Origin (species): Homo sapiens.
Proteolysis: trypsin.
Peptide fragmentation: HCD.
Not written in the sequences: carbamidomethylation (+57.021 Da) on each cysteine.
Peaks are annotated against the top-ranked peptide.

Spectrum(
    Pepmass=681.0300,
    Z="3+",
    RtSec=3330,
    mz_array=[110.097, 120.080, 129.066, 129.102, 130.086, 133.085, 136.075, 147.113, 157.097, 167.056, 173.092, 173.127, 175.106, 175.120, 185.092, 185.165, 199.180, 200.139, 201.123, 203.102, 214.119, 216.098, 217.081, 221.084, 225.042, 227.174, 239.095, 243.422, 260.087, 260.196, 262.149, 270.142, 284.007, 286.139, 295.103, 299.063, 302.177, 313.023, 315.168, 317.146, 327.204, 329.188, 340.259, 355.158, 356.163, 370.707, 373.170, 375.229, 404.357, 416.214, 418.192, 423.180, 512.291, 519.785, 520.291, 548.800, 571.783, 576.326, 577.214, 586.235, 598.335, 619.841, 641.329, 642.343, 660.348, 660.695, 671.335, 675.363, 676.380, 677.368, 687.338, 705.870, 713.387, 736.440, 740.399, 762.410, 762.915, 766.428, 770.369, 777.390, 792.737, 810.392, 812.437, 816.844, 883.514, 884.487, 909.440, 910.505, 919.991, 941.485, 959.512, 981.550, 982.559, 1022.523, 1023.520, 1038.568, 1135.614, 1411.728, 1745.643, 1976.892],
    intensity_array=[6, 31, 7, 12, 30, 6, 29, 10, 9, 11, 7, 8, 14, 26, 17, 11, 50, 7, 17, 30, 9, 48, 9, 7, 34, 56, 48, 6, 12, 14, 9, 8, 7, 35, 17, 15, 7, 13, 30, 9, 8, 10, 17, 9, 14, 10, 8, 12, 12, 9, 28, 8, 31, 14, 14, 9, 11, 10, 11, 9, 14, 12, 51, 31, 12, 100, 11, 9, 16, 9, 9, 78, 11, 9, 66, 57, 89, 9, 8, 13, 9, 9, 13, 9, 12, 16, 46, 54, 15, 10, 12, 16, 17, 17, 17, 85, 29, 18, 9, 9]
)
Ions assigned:
175.106 a2
175.120 y1
185.092 b2-H2O
203.102 b2
260.087 int(GDS)
262.149 y2
286.139 b3-H2O
317.146 int(TTN)
327.204 int(NVL)
370.707 y6 2+
373.170 int(LGDS)
375.229 y3
416.214 int(TTNV)
418.192 b4
512.291 y4
519.785 y10 2+
520.291 y10 2+ isotope
576.326 y11 2+
619.841 y12 2+
641.329 y5
677.368 y13 2+
705.870 y14 2+
740.399 y6
762.410 y15 2+
762.915 y15 2+ isotope
910.505 y8
981.550 y9
982.559 y9 isotope
1038.568 y10
Best hit: TTTNVLGDSLGAGIVEHLSR with an M+1 precursor (0.90)
Mods: none; Intensity explained: 41%; Protein match: Excitatory amino acid transporter 1 (SLC1A3, P43003); Order taken from the database: T3-N4, G13-I14